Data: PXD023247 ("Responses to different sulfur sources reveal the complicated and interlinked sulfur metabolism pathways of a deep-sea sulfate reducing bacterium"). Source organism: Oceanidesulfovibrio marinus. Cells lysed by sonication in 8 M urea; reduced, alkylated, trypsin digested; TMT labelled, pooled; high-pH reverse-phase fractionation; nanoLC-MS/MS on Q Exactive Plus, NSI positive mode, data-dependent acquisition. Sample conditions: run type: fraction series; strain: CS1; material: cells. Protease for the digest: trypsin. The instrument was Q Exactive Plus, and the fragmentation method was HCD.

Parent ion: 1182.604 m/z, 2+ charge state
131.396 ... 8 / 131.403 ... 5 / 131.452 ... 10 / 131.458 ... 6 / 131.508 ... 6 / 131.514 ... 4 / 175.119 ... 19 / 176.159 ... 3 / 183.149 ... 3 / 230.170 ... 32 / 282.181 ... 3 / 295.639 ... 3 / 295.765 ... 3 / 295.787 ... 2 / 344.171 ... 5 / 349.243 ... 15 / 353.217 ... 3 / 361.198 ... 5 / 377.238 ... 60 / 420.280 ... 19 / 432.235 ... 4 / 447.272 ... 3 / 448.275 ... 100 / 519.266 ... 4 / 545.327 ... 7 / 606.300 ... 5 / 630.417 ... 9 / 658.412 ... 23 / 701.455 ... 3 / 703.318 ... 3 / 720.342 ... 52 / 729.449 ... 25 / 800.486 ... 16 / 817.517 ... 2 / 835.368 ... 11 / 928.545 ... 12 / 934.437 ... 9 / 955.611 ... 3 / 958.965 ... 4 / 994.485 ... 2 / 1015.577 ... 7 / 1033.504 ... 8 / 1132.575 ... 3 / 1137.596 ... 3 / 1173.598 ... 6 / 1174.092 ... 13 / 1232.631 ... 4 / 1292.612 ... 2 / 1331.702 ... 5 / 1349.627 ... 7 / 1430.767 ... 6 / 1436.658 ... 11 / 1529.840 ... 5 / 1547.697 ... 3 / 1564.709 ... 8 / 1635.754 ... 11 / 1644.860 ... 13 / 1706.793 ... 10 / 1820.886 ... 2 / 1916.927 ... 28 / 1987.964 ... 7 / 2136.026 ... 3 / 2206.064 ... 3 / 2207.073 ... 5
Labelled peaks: 175.12 = y1 +R; 361.20 = y2 +W; 432.24 = y3 +A; 519.27 = y4 +S; 606.30 = y5 +S; 720.34 = y6 +N; 835.37 = y7 +D; 934.44 = y8 +V; 1033.50 = y9 +V; 1132.58 = y10 +V; 1292.61 = y11 +C(+57.02); 1349.63 = y12 +G; 1436.66 = y13 +S; 1564.71 = y14 +Q; 1635.75 = y15 +A; 1706.79 = y16 +A; 1916.93 = y18 +PI; 958.97 = y18++; 1987.96 = y19 +A; 994.49 = y19++; 377.24 = b1 +(+229.16)-F; 448.28 = b2 +A; 545.33 = b3 +P; 658.41 = b4 +I; 729.45 = b5 +A; 800.49 = b6 +A; 928.55 = b7 +Q; 1015.58 = b8 +S; 1232.63 = b10 +GC(+57.02); 1331.70 = b11 +V; 1430.77 = b12 +V; 1529.84 = b13 +V; 1644.86 = b14 +D; 344.17 = y2-NH3; 703.32 = y6-NH3; 1547.70 = y14-NH3; 349.24 = a1; 420.28 = a2; 630.42 = a4; 701.46 = a5; 1173.60 = p-H2O++; 1174.09 = p-NH3++; 282.18 = internal API; 353.22 = internal APIA; 230.17 = tag ion
Interpretation: (+229.16)-FAPIAAQSGC(+57.02)VVVDNSSAWR (prob. 0.99)
PTMs: a TMT 6/10/11-plex tag on the N-terminus and carbamidomethylation on C10; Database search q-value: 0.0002; From protein: Aspartate-semialdehyde dehydrogenase (asd, A0A6P1ZPW2); Protein positions: 83-102; Species: Oceanidesulfovibrio marinus; Neutral mass: 2363.193 Da